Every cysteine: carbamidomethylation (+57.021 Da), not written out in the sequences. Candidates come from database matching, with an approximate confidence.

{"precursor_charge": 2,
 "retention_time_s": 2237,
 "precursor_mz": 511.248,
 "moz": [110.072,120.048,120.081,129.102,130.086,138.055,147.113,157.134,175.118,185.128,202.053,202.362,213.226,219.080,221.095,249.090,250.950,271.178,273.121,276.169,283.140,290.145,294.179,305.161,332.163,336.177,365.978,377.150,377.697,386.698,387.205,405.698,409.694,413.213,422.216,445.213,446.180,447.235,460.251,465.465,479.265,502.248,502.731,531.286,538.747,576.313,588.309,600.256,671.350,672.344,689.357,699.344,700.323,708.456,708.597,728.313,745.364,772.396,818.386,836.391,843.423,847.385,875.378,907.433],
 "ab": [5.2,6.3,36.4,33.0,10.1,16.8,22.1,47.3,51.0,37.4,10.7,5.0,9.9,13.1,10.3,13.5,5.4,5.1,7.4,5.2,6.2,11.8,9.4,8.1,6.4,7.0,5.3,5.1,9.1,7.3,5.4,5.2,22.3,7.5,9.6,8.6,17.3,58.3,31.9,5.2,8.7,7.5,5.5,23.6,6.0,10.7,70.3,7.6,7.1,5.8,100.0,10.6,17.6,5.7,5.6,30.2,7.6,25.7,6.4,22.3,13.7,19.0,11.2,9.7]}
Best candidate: (+27.99)-TCRPGQFK (leaning, 80%)
Measured neutral mass: 1020.481 Da
Interpreted peaks: 120.081 immonium F, 129.102 y1-H2O+, 130.086 y1-NH3+, 147.113 y1+, 276.169 y2-H2O+, 294.179 y2+, 446.180 b3+, 479.265 y4+, 502.731 p-NH3++, 576.313 y5+, 600.256 b5+, 700.323 a6+, 728.313 b6+, 847.385 a7+, 875.378 b7+

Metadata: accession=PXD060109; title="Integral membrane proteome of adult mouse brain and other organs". Taxon: Mus musculus. Conditions of this sample: genotype: wild type; material: kidney; extract: integral membrane fraction (carbonate-extracted); time: adult. Proteolysis: trypsin.